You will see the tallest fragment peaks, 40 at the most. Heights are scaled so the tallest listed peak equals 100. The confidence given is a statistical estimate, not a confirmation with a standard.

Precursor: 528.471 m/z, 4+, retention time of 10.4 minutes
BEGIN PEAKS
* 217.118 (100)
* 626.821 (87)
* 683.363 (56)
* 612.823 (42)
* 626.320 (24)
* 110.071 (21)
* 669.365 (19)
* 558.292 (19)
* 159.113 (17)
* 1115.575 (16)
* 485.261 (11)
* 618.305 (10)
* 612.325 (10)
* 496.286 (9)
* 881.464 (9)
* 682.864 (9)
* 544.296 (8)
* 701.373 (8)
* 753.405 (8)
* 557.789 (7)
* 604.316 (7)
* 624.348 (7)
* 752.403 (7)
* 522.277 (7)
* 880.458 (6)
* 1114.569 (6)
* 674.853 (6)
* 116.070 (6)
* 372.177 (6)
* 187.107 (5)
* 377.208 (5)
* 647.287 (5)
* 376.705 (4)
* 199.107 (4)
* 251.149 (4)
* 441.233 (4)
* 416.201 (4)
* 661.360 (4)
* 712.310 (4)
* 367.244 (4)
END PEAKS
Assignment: SVEDEEEAVHEQC(cam)QHER (long shot, 25%); else something else (likely, 75%)
Observed mass: 2109.855 Da
Fragment ions:
110.071 → imm. H
159.113 → a2
187.107 → b2
647.287 → y10²⁺

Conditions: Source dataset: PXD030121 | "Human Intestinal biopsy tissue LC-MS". The sample was prepared from Homo sapiens. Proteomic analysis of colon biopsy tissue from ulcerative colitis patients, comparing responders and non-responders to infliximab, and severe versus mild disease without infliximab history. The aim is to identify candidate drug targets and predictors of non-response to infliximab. Sample conditions: material: colon biopsy tissue; clinical group: severe ulcerative colitis; treatment: none (no infliximab history). The protein sample was treated with trypsin for digestion. The spectra come from Orbitrap Exploris 480, and fragmentation was by HCD.